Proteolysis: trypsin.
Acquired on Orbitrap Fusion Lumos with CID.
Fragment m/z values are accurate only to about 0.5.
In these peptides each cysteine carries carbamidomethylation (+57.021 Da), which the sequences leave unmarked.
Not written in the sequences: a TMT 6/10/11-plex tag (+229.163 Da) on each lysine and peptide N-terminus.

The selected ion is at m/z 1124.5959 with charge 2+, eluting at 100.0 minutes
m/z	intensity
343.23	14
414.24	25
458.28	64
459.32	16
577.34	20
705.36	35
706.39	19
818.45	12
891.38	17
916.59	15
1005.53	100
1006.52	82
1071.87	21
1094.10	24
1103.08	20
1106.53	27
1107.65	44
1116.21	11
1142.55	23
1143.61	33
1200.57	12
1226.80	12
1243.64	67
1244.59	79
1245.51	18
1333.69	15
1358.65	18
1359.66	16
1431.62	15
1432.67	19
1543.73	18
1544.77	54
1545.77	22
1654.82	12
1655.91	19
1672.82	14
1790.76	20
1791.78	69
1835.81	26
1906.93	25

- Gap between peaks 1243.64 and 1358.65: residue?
  Subtraction gives 115.01, which matches the residue mass of aspartate (D) (115.03).

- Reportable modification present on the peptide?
  No, nothing to report.

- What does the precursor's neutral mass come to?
  That works out to 2247.177 Da: (m/z − 1.00728) × 2.

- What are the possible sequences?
  LAYQGQDTPEVLMDIGLR, 0.99

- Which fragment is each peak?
  1005.53 is b7 | 1243.64 is y11 | 458.28 is y4 | 1544.77 is b12 | 705.36 is b4 | 1106.53 is b8 | 414.24 is b2 | 1142.55 is y10 | 1545.77 is b12 iso1 | 1790.76 is b14 | 577.34 is b3 | 706.39 is b4 iso1 | 1358.65 is y12 | 1543.73 is y14 | 1359.66 is y12 iso1 | 459.32 is y4 iso1 | 916.59 is y8 | 1431.62 is b11 | 343.23 is b1 | 1654.82 is y15-NH3